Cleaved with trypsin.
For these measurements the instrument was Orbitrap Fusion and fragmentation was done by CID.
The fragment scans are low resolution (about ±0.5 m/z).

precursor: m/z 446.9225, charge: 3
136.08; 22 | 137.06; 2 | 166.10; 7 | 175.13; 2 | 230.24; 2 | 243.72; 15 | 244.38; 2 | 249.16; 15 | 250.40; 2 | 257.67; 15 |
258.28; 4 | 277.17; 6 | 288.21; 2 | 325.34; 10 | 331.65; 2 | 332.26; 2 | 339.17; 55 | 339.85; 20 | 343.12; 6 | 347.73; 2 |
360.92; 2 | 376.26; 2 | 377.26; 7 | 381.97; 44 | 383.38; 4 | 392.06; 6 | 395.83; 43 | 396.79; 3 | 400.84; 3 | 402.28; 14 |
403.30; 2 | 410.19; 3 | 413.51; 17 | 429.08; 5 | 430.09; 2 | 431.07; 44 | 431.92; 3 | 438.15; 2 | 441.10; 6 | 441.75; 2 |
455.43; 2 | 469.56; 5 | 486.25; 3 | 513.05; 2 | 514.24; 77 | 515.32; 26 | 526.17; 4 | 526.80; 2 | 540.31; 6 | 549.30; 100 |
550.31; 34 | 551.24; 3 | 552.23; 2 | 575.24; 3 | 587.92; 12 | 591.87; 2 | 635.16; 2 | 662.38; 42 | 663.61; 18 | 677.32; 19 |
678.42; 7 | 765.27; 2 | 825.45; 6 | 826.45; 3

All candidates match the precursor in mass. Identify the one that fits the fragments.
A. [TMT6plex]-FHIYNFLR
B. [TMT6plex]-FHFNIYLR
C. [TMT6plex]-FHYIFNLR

C
How many b and y ions does each candidate match? 10 for A, 11 for B and 16 for C.

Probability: 0.99
Assigned peaks: 136.08 = Y immonium, 175.13 = y1+, 257.67 = b2++, 288.21 = y2+, 339.17 = b3++, 377.26 = b1+, 395.83 = b4++, 402.28 = y3+, 403.30 = y3+ iso1, 413.51 = y6++, 486.25 = a2+, 514.24 = b2+, 515.32 = b2+ iso1, 549.30 = y4+, 550.31 = y4+ iso1, 662.38 = y5+, 677.32 = b3+, 678.42 = b3+ iso1, 825.45 = y6+, 826.45 = y6+ iso1